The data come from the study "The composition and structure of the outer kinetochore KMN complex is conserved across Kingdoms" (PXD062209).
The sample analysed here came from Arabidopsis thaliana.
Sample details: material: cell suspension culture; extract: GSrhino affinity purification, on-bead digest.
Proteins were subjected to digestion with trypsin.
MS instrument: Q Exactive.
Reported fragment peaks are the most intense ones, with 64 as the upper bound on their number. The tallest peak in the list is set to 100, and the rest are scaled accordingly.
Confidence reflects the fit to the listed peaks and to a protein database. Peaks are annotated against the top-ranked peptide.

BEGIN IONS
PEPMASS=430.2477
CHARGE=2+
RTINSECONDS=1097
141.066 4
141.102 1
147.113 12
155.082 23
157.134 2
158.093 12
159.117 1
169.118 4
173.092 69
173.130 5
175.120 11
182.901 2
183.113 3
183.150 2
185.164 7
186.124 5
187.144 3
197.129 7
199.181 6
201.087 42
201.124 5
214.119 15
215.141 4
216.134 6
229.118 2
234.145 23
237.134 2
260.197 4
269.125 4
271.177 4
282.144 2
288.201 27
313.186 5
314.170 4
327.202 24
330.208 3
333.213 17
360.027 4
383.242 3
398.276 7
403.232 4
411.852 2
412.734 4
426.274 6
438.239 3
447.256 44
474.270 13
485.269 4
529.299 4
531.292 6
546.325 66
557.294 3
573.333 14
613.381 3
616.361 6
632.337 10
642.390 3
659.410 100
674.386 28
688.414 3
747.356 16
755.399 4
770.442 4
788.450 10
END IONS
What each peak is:
147.113 → y1 +K
234.145 → y2 +S
333.213 → y3 +V
447.256 → y4 +N
546.325 → y5 +V
659.410 → y6 +I
330.208 → y6^2+
788.450 → y7 +E
201.087 → b2 +AE
314.170 → b3 +I
216.134 → y2-H2O
529.299 → y5-NH3
770.442 → y7-H2O
173.092 → a2
186.124 → int VN-CO
214.119 → int VN
313.186 → int VNV
327.202 → int IVN
426.274 → int IVNV
Shortlist:
#1 AEIVNVSK, 0.99
Modified residues: none | Formula: C37H66N10O13 | Precursor mass error: -0.3 ppm | Explained intensity: 62% | Backbone bonds with an ion: 7 of 7 | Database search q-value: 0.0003 | Precursor neutral mass: 858.481 Da | Order not fixed by the main ion series: none